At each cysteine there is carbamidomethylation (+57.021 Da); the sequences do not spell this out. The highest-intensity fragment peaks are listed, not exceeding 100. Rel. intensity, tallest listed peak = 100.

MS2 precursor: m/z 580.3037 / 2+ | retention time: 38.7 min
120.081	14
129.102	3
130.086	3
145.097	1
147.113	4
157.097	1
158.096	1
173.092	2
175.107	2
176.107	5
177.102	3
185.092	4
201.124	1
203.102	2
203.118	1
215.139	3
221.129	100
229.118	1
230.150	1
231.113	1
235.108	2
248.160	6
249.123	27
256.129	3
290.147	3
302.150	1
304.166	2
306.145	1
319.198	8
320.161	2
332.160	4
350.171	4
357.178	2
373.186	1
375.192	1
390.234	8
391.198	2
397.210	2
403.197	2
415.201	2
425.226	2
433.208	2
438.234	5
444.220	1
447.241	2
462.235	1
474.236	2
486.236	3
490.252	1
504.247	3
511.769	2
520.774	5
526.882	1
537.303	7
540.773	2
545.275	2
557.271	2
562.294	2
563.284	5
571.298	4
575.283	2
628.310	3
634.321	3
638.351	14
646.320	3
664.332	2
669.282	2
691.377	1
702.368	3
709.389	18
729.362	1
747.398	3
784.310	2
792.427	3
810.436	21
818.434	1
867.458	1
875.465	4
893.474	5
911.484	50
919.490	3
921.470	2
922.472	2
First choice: TFTTATFAATK
Conf.: 0.99
Molecular formula: C53H82N12O17 | Error: +0.7 ppm | Bonds covered: 9 of 10 | Source protein: Protein Tob1 (TOB1, P50616) | Location: 176-186
Annotated peaks: {"120.081": "F immonium", "129.102": "y1-H2O", "130.086": "y1-NH3", "145.097": "int. TA-CO", "147.113": "y1", "173.092": "int. TA", "175.107": "int. TT-CO", "185.092": "int. TT-H2O", "203.102": "int. TT", "221.129": "a2", "230.150": "y2-H2O", "231.113": "b2-H2O", "248.160": "y2", "249.123": "b2", "302.150": "int. ATF-H2O", "319.198": "y3", "320.161": "int. ATF", "332.160": "b3-H2O", "350.171": "b3", "390.234": "y4", "391.198": "int. ATFA", "397.210": "y8-NH3^2", "433.208": "b4-H2O", "447.241": "y9-H2O^2", "504.247": "b5-H2O", "520.774": "y10-H2O^2", "537.303": "y5", "571.298": "p-H2O^2", "638.351": "y6", "691.377": "y7-H2O", "709.389": "y7", "792.427": "y8-H2O", "810.436": "y8", "893.474": "y9-H2O", "911.484": "y9"}

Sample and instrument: Taxon: Homo sapiens. Fragmentation was done with HCD.